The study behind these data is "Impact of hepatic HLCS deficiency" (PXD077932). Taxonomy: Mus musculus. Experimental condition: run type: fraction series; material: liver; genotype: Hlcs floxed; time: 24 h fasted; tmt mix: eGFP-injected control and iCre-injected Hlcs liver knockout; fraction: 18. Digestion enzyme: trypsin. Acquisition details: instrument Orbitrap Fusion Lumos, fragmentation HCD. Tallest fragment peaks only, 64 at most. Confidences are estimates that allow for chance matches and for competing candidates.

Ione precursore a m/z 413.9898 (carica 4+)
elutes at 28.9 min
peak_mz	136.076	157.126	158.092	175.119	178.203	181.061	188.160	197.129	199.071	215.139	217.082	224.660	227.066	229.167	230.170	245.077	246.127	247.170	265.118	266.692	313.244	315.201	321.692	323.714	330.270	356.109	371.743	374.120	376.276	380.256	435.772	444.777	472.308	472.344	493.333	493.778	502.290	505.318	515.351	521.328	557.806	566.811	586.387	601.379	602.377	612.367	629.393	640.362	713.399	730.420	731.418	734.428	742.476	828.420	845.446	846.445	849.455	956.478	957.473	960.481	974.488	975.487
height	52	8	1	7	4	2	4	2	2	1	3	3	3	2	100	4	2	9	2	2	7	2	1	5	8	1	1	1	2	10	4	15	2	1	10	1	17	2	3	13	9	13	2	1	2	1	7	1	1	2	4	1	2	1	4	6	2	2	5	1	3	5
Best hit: K[+229.1629]YEDEINK[+229.1629]R, probability 0.98
Calculated monoisotopic mass: 1651.9299 Da; Mass error: +0.1 ppm; Bonds covered: 7 of 8; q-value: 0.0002; Residues the ladder does not order: K1-Y2
Fragment annotation:
whole tag	230.170
imm. Y	136.076
y6²⁺	502.290
y5²⁺	444.777
y7²⁺	566.811
b2	521.328
y4²⁺	380.256
a2	493.333
y7-H2O²⁺	557.806
a1	330.270
y3-NH3	629.393
y1	175.119
y3²⁺	323.714
internal-ED	245.077
y5-H2O²⁺	435.772
internal-ED-CO	217.082
y2-NH3	515.351
internal-ED-H2O	227.066
internal-NK[+229.1629]	472.308
y3-NH3²⁺	315.201
y2²⁺	266.692
y4-NH3	742.476
internal-EDE	374.120
y4-NH3²⁺	371.743
internal-EDE-H2O	356.109
y1-NH3	158.092
y6-NH3²⁺	493.778